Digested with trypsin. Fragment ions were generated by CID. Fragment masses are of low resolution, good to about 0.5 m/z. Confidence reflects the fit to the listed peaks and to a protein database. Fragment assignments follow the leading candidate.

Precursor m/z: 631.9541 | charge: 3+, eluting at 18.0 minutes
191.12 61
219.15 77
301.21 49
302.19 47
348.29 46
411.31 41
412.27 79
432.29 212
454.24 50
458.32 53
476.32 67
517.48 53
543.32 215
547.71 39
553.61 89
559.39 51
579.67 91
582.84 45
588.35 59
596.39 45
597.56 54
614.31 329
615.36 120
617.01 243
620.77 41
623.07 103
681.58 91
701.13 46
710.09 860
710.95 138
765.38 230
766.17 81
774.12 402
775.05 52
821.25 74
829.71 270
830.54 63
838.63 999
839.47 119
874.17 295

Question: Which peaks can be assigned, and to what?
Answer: y9++ at 517.48 | y11++ at 617.01 | y12++ at 681.58 | y13++ at 710.09 | y16++ at 874.17 | b4 at 476.32 | y5-NH3 at 588.35 | b4-H2O at 458.32 | a2 at 191.12 | y14++ or b14++ at 774.12 | b15-H2O++ or y15-H2O++ at 829.71 | y15++ or b15++ at 838.63

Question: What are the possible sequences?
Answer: FAEQGEAQNGEKKEEEA (99%)

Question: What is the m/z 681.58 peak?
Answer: The ion observed at m/z 681.58 is y12++. It represents the last 12 residues (EAQNGEKKEEEA), charge 2+.